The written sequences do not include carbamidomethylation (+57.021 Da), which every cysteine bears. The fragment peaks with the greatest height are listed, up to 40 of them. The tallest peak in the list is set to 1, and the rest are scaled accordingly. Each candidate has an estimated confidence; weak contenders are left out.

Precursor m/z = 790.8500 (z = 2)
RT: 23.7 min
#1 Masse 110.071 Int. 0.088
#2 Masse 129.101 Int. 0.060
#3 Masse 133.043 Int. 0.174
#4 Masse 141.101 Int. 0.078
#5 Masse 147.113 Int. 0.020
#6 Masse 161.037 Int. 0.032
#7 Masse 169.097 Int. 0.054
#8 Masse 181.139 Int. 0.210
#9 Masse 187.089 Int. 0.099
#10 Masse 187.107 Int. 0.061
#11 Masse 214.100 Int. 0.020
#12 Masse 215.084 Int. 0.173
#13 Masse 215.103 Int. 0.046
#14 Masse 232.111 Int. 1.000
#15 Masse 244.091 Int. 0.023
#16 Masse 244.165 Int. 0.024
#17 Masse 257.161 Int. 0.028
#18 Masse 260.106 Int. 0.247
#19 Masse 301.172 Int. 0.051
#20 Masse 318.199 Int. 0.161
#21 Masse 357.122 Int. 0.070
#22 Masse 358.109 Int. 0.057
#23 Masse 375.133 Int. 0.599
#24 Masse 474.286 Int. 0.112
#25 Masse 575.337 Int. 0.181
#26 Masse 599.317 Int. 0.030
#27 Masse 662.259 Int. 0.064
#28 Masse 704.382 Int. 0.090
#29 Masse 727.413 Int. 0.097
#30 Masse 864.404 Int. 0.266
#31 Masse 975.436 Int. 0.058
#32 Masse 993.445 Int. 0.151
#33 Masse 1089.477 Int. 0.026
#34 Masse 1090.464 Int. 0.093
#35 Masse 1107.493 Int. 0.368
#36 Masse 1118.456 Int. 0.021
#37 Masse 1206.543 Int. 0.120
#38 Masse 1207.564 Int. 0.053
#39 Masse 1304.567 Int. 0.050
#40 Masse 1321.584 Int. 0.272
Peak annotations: 181.14 [y1] | 318.20 [y2] | 474.29 [y4] | 575.34 [y5] | 704.38 [y6] | 864.40 [y7] | 993.45 [y8] | 1107.49 [y9] | 1206.54 [y10] | 1321.58 [y11] | 260.11 [b2] | 375.13 [b3] | 301.17 [y2-NH3] | 975.44 [y8-H2O] | 1089.48 [y9-H2O] | 1090.46 [y9-NH3] | 1304.57 [y11-NH3] | 357.12 [b3-H2O] | 133.04 [a1] | 232.11 [a2] | 187.11 [internal-VD-CO] | 215.10 [internal-VD] | 244.09 [internal-NE] | 110.07 [imm. H]
First choice: CVDVNECETGVHR(+6) - 0.99
Modifications: a heavy SILAC label on R13
Formula: C55[13C]6H99N21O24S2
Error: +2.5 ppm
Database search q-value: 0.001
Source protein: Fibulin-2 (FBLN2, P98095)
Protein positions: 856-868
Species: Homo sapiens

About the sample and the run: Organism(s): Homo sapiens. The study examines how intrinsic aging and photoaging change the proteomic composition of the human dermal extracellular matrix. Skin from six donors in two groups (likely young and aged) was sampled at the hip, the inner arm (sun-protected) and the forearm (sun-exposed). Each sample was split into sequential cellular, soluble ECM and insoluble ECM fractions, which were analysed separately. Recorded for this sample: material: skin, forearm (sun-exposed); extract: cellular fraction (NaCl/CHAPS). The digesting enzyme was trypsin. MS/MS acquired on LTQ Orbitrap Velos.